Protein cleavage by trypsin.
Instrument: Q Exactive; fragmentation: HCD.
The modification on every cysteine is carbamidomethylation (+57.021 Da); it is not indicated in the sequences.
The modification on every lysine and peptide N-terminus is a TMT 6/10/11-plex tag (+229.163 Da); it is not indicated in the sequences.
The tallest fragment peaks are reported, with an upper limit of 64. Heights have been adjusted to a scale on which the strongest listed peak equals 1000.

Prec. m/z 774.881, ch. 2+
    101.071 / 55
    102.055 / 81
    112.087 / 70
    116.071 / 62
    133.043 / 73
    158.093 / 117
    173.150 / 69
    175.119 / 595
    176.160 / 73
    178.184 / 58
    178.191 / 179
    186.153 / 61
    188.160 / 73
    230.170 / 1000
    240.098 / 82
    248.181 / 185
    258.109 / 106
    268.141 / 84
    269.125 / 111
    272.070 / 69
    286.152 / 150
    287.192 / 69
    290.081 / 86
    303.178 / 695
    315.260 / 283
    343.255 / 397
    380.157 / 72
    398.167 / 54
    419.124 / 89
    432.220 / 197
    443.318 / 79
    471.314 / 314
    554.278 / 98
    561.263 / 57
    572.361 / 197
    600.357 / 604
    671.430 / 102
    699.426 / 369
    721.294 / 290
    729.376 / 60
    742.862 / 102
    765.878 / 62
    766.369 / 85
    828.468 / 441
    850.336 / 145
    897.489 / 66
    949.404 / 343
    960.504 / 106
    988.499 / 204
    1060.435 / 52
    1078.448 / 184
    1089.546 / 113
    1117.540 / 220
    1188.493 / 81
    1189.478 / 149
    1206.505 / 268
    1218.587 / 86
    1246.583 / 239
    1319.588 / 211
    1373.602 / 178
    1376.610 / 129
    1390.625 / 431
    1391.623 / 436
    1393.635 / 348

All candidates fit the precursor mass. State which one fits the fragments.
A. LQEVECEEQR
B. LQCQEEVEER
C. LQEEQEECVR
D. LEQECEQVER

Option A: LQEVECEEQR. Series b and y, matched ions: 17 for A, 5 for B, 7 for C and 5 for D.

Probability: 99%
Annotated peaks:
175.119 → y1
303.178 → y2
432.220 → y3
561.263 → y4
721.294 → y5
850.336 → y6
949.404 → y7
1078.448 → y8
1206.505 → y9
343.255 → b1
471.314 → b2
600.357 → b3
699.426 → b4
828.468 → b5
988.499 → b6
1117.540 → b7
1246.583 → b8
158.093 → y1-NH3
286.152 → y2-NH3
1060.435 → y8-H2O
1188.493 → y9-H2O
1189.478 → y9-NH3
315.260 → a1
443.318 → a2
572.361 → a3
671.430 → a4
960.504 → a6
1089.546 → a7
1218.587 → a8
765.878 → parent-H2O 2+
766.369 → parent-NH3 2+
240.098 → internal QE-H2O
258.109 → internal QE
272.070 → internal EC-H2O
290.081 → internal EC
419.124 → internal ECE
101.071 → imm. Q
102.055 → imm. E
112.087 → imm. R-NH3
133.043 → imm. C(cam)
230.170 → intact tag